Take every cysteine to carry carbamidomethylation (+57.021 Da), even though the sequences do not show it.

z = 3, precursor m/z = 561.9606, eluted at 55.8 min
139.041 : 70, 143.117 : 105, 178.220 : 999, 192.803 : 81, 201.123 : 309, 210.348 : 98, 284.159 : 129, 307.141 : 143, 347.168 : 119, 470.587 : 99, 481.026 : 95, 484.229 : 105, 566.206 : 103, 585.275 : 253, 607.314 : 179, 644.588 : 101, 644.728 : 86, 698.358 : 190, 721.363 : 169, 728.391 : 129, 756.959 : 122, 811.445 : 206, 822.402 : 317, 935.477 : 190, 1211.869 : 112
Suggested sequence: DIK(+114.04)SDSILLTHDGR
Estimated confidence: firm
PTMs: a diglycine remnant of ubiquitin on K3; Formula: C70H118N22O26; Mass error: +0.7 ppm; Explained intensity: 30%; Bonds covered: 6 of 13; Protein match: Serine/threonine-protein kinase PAK 4 (PAK4, O96013); Observed mass: 1682.860 Da; Order not fixed by the main ion series: D1-K3, S4-I7, D12-R14
Peaks accounted for: 201.123 (a2+), 585.275 (y5+), 811.445 (y7+), 698.358 (y6+), 607.314 (y11++), 347.168 (y3+), 484.229 (y4+)

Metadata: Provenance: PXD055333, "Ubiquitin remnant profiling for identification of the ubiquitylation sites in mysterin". The sample derives from Homo sapiens. The sample: strain: HEK293T; material: cells; genotype: mysterin ATPase mutant (K2426A/K2775A) overexpression; extract: K-ε-GG ubiquitin remnant peptide enrichment. The protein sample was treated with trypsin for digestion. Which instrument and fragmentation? Orbitrap Fusion Lumos and HCD.